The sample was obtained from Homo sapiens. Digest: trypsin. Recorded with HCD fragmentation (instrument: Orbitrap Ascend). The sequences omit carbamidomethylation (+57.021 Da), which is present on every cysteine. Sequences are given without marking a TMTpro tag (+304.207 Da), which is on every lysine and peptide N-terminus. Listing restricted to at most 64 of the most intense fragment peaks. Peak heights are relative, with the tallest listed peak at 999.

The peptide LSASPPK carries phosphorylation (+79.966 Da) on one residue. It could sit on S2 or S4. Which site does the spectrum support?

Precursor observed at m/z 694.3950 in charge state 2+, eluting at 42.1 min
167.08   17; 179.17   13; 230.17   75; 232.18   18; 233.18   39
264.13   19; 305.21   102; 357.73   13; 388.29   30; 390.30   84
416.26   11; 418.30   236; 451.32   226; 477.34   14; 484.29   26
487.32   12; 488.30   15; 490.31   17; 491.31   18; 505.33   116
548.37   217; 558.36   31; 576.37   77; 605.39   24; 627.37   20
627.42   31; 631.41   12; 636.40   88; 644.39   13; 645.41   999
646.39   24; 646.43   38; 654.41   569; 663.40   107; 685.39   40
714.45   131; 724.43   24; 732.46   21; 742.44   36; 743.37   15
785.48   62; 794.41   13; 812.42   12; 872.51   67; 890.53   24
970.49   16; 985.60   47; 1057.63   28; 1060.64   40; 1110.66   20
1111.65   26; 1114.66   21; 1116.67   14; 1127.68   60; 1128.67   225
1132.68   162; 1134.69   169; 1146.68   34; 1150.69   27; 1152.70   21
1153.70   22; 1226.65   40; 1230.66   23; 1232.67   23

The site of modification is S4; the peptide is LSAS[Phospho]PPK. S4, not S2, is consistent with b(2) at 505.33, b(3) at 576.37 and y(4) at 812.42.

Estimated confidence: 99%
Explained peaks:
305.21 → whole tag
357.73 → y(4)-H3PO4++
390.30 → a(1)
418.30 → b(1)
451.32 → y(1)
477.34 → a(2)
487.32 → b(2)-H2O
505.33 → b(2)
548.37 → y(2)
558.36 → b(3)-H2O
576.37 → b(3)
627.42 → y(3)-H2O
645.41 → precursor-H3PO4++
685.39 → precursor-H2O++
714.45 → y(4)-H3PO4
742.44 → b(5)-H3PO4
743.37 → b(4)
785.48 → y(5)-H3PO4
794.41 → y(4)-H2O
812.42 → y(4)
872.51 → y(6)-H3PO4
970.49 → y(6)